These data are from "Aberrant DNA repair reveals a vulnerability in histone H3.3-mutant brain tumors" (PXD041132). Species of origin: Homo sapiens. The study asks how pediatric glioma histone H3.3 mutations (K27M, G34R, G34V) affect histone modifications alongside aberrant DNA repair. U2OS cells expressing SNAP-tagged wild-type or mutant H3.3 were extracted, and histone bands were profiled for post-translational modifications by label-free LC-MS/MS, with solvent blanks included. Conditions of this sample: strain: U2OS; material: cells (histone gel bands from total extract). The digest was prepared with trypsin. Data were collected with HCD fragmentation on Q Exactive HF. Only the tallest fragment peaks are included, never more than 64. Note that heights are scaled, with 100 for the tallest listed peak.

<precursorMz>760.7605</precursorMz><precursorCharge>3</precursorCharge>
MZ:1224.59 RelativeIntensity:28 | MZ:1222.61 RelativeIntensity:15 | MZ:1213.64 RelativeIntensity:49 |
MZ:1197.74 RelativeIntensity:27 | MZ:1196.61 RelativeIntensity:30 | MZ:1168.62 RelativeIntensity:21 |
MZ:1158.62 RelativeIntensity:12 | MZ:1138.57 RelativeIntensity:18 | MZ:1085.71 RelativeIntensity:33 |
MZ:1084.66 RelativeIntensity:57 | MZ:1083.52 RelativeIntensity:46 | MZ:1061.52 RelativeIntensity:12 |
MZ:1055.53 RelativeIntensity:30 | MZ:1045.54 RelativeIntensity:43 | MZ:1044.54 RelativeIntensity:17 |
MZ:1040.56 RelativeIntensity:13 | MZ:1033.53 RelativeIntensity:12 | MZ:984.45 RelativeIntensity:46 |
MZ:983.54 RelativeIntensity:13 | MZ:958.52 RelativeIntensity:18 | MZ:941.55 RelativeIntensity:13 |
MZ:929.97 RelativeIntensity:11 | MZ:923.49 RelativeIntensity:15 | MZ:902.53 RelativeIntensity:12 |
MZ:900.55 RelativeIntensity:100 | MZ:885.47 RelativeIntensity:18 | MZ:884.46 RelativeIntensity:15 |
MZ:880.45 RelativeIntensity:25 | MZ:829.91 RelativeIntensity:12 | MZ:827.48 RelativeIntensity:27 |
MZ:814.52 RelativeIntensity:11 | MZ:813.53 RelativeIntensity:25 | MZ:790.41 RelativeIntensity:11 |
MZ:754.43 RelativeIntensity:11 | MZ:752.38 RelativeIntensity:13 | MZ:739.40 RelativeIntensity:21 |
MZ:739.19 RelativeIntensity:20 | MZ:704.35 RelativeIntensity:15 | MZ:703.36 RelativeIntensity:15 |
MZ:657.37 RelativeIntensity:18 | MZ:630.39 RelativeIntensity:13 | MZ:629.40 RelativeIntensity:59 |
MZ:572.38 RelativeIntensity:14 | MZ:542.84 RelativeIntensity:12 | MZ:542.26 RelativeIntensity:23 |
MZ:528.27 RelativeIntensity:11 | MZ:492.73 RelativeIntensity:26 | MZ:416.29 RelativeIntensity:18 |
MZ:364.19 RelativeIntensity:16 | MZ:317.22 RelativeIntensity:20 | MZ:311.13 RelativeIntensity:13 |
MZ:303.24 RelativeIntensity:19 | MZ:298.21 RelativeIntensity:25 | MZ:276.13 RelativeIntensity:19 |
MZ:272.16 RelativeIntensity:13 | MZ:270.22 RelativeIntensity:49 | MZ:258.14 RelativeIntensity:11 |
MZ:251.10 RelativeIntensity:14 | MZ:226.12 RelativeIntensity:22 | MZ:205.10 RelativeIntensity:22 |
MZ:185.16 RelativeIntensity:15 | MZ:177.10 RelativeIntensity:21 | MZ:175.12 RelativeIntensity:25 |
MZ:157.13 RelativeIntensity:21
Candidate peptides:
- ADDGRPFPQVIK[+56.0262]SK[+56.0262]GGVVGIK (0.40)
Assigned peaks:
m/z 317.22: y3
m/z 416.29: y4
m/z 492.73: b9 2+
m/z 542.26: b10 2+
m/z 542.84: y10 2+
m/z 572.38: y6
m/z 629.40: y7
m/z 813.53: y8
m/z 900.55: y9
m/z 984.45: b9
m/z 1055.53: a10
m/z 1083.52: b10
m/z 1084.66: y10
m/z 1196.61: b11
m/z 1197.74: y11